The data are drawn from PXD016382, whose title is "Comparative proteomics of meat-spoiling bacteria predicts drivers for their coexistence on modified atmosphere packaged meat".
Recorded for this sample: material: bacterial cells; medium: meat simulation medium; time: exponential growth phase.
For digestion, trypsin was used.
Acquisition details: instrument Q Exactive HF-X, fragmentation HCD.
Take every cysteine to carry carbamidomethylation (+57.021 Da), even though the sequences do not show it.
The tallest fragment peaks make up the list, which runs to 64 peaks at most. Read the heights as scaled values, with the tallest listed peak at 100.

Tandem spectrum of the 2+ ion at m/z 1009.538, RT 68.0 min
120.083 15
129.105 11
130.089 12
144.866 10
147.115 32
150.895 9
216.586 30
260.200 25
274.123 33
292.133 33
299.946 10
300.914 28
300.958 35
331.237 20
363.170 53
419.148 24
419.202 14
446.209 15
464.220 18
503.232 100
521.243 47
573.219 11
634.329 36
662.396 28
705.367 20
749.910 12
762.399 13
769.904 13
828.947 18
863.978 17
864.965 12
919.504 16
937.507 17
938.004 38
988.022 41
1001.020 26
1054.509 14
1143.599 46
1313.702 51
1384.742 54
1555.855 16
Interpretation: [+43.0058]-TFATGIAGISHAADSLMAIK (fairly confident, 90%)
Theoretical neutral mass: 2017.0303 Da
Explained intensity: 68%
Neutral mass: 2017.061 Da
Annotated peaks: 147.115 y1 | 260.200 y2 | 331.237 y3 | 662.396 y6 | 919.504 y9 | 1143.599 y11 | 1313.702 y13 | 1384.742 y14 | 863.978 y18 2+ | 937.507 y19 2+ | 292.133 b2 | 363.170 b3 | 464.220 b4 | 521.243 b5 | 634.329 b6 | 705.367 b7 | 129.105 y1-H2O | 130.089 y1-NH3 | 274.123 b2-H2O | 446.209 b4-H2O | 503.232 b5-H2O | 1001.020 precursor-NH3 2+ | 120.083 immonium F